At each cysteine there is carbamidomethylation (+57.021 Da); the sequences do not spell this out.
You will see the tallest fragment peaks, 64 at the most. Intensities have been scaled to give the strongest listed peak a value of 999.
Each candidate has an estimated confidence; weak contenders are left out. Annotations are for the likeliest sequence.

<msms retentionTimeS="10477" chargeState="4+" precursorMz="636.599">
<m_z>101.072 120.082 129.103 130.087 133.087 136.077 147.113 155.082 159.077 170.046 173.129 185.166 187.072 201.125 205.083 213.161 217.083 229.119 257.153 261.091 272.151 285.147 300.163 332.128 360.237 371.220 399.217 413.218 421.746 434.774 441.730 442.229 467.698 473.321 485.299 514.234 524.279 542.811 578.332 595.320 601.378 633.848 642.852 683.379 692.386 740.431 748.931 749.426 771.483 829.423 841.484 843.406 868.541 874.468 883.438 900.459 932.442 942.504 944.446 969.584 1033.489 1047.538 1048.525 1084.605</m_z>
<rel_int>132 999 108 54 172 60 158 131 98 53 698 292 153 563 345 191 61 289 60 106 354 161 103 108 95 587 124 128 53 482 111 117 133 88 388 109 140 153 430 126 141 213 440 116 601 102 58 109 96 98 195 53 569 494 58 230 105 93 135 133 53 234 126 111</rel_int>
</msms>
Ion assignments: imm F = 120.082, y_13++ = 692.386, y_8 = 868.541, internal VE-CO = 201.125, y_8++ = 434.774, y_12++ = 642.852, y_11++ = 578.332, y_9++ = 485.299, internal IV-CO = 185.166, internal VE = 229.119, b_10 = 1047.538, b_9 = 900.459, y_12-H2O++ = 633.848, internal IV = 213.161, y_1 = 147.113, y_10++ = 542.811, internal AD = 187.072, y_5 = 601.378, b_5 = 524.279, y_9 = 969.584, imm Q = 101.072, internal PG = 155.082, b_8-H2O++ = 413.218, b_6 = 595.320, b_9-H2O++ M+1 = 442.229, y_13-H2O++ = 683.379, b_9-H2O++ = 441.730, y_10 = 1084.605, y_1-H2O = 129.103, internal TG = 159.077, b_16-H2O++ = 829.423, y_7 = 771.483, y_3 = 360.237, y_4 = 473.321, internal DT = 217.083, b_9-NH3 = 883.438, y_14++ = 748.931, y_1-NH3 = 130.087
Proposed peptide: [+42.0106]-APANKAFTGFIVEADTPGIQIGRK (confidence 99%)
Modifications: acetylation on the N-terminus; Chemical formula: C115H183N31O34; Calculated mass: 2542.3544 Da; Measured neutral mass: 2542.367 Da; Order not fixed by the main ion series: A1-K5, F7-G9, G18-I19, G22-R23

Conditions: The sample was obtained from Homo sapiens. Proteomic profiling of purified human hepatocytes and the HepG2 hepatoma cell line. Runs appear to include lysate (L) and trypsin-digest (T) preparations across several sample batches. Conditions of this sample: method: Q Exactive, LC-MS/MS. The digestion used trypsin. Fragmentation was carried out by HCD.